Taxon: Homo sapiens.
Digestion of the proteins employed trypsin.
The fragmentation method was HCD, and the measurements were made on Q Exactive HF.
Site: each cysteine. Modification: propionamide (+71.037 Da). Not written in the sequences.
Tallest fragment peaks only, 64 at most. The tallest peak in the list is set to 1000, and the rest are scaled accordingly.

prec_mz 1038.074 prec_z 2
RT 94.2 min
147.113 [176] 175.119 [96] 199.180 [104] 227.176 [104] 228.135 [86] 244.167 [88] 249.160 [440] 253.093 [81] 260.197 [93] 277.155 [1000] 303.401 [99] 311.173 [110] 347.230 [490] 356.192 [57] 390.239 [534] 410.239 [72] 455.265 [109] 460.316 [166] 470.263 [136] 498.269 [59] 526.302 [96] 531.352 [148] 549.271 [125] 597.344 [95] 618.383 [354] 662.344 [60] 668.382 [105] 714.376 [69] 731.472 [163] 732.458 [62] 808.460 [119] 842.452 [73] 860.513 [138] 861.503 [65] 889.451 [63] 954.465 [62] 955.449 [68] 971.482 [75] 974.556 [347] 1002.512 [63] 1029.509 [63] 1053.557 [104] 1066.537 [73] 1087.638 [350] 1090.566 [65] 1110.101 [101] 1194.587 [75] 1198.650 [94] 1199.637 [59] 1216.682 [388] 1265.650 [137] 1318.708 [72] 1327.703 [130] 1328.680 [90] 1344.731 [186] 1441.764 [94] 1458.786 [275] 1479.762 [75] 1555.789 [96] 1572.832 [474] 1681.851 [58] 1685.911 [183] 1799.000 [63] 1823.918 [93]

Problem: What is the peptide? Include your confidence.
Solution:
#1 YLLLNNQELNELSAISLK, probability 99%

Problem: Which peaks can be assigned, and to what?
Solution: 277.155 -> b2 | 390.239 -> b3 | 347.230 -> y3 | 1572.832 -> y14 | 249.160 -> a2 | 1216.682 -> y11 | 618.383 -> y6 | 1087.638 -> y10 | 974.556 -> y9 | 1458.786 -> y13 | 1344.731 -> y12 | 1685.911 -> y15 | 147.113 -> y1 | 460.316 -> y4 | 731.472 -> y7 | 531.352 -> y5 | 860.513 -> y8 | 470.263 -> LNEL internal | 1327.703 -> y12-NH3 | 455.265 -> LLNN internal | 227.176 -> LL internal | 199.180 -> LL-CO internal | 1555.789 -> y14-NH3 | 1441.764 -> y13-NH3 | 260.197 -> y2 | 228.135 -> LN internal | 971.482 -> b8-NH3 | 842.452 -> b7-NH3 | 1799.000 -> y16

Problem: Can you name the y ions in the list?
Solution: y1, y2, y3, y4, y5, y6, y7, y8, y9, y10, y11, y12, y13, y14, y15 and y16.

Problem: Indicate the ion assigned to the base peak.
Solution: Ion: b2. m/z: 277.155. Corresponds to the first 2 residues (YL), charge 1+.

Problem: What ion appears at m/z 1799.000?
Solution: The identity of the m/z 1799.000 peak is y16: the last 16 residues (LLNNQELNELSAISLK), charge 1+.